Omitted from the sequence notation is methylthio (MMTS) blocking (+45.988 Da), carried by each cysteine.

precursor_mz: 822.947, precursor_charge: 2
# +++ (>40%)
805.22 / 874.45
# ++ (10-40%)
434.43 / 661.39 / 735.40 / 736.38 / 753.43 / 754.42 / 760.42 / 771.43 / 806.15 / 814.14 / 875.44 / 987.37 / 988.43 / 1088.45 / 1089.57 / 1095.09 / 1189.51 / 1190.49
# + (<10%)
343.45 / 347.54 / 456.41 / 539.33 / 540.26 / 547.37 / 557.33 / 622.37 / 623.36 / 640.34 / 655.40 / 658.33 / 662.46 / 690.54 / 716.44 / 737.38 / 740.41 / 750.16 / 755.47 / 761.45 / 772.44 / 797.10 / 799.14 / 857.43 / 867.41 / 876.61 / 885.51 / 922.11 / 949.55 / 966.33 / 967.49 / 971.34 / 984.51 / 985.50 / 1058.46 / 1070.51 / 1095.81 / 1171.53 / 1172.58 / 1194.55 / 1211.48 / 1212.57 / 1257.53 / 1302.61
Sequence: VNELTTINVNLSATR
How sure: 99%
PTMs: none; Formula: C69H121N21O25; Monoisotopic mass: 1643.8842 Da; Explained intensity: 68%; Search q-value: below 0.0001; Source protein: Myosin tail domain-containing protein (BEMITA_LOCUS10627, A0A9P0ADE7); Residues: 393-407; Organism: Bemisia tabaci; Neutral mass: 1643.879 Da
Fragment matches: y4 at 434.43 | y5 at 547.37 | y6 at 661.39 | y7 at 760.42 | y8 at 874.45 | y9 at 987.37 | y10 at 1088.45 | y11 at 1189.51 | y12 at 1302.61 | y13++ at 716.44 | b4 at 456.41 | b5 at 557.33 | b6 at 658.33 | b7 at 771.43 | b8 at 885.51 | b9 at 984.51 | b11 at 1211.48 | y11-H2O at 1171.53 | b5-H2O at 539.33 | b6-H2O at 640.34 | b7-H2O at 753.43 | b8-H2O at 867.41 | b11-NH3 at 1194.55 | parent-H2O++ at 814.14 | y6 M+1 at 662.46 | y7 M+1 at 761.45 | b7 M+1 at 772.44 | y8 M+1 at 875.44 | b9 M+1 at 985.50 | y9 M+1 at 988.43 | y10 M+1 at 1089.57 | y11 M+1 at 1190.49

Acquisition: The sample was prepared from Bemisia tabaci. The sample: material: whole adult insects; medium: cotton seedlings. The proteins underwent trypsin digestion. Instrument: LTQ Orbitrap Velos. Fragment masses are of low resolution, good to about 0.5 m/z.